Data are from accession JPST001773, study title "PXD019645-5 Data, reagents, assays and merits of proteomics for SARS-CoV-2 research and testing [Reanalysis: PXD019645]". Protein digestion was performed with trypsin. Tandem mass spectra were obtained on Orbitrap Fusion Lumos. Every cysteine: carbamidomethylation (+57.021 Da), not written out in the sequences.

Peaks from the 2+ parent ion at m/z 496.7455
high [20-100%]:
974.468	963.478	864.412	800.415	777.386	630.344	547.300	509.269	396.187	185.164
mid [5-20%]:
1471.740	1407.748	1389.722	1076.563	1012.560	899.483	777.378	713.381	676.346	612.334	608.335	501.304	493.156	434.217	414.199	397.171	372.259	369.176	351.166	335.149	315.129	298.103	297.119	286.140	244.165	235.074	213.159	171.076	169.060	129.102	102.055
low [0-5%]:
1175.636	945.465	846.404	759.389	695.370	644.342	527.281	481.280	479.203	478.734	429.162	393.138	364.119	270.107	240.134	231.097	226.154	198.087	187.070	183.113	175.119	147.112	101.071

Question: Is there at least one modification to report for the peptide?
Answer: No, nothing to report.

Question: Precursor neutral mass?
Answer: Applying (m/z − 1.00728) × 2 yields 991.476 Da.

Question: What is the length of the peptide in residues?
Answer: It contains 8 residues.

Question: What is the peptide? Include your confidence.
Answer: {"QSTELVCR": 0.99}

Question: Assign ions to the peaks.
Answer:
m/z 101.071: a1
m/z 102.055: immonium E
m/z 175.119: y1
m/z 198.087: b2-H2O
m/z 335.149: y2
m/z 429.162: b4-NH3
m/z 434.217: y3
m/z 547.300: y4
m/z 676.346: y5
m/z 777.386: y6
m/z 846.404: y7-H2O

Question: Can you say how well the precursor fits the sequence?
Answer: m/z calculated: 496.7451. Resulting error: +0.8 ppm.

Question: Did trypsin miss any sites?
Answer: Zero missed sites.

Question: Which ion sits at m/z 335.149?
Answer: It is y2 at m/z 335.149: the last 2 residues (CR), charge 1+.

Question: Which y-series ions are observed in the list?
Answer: y1, y2, y3, y4, y5 and y6.